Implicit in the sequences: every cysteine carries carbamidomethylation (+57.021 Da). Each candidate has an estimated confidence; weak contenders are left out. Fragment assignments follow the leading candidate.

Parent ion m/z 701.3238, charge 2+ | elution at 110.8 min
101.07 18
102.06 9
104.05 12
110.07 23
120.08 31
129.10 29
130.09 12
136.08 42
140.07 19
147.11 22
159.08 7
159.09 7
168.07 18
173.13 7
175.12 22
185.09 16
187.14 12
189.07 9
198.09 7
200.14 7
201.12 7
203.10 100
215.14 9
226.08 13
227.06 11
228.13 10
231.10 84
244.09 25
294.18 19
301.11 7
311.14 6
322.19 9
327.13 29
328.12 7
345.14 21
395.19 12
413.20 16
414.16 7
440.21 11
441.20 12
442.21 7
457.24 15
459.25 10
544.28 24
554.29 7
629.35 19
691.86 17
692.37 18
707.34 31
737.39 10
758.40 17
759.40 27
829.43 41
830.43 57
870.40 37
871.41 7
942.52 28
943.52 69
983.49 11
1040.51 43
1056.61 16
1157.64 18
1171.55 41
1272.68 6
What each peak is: 102.06: imm. E, 104.05: imm. M, 120.08: imm. F, 129.10: y1-18, 130.09: y1-17, 136.08: imm. Y, 147.11: y1, 189.07: internal-MG, 203.10: a2, 231.10: b2, 294.18: y2, 311.14: internal-YF, 414.16: internal-YYS, 440.21: y3-17, 457.24: y3, 544.28: y4, 707.34: y5, 870.40: y6, 983.49: y7, 1040.51: y8, 1171.55: y9
Proposed peptide: TEMGLYYSYFK
Assignment confidence: near certain
Modified residues: none; Calculated mass: 1400.6322 Da; Intensity explained: 45%; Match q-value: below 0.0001

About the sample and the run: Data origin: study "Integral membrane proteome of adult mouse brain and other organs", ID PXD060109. Sample species: Mus musculus. The sample: genotype: wild type; material: spleen; extract: integral membrane fraction (carbonate-extracted); time: adult. The protease here was trypsin.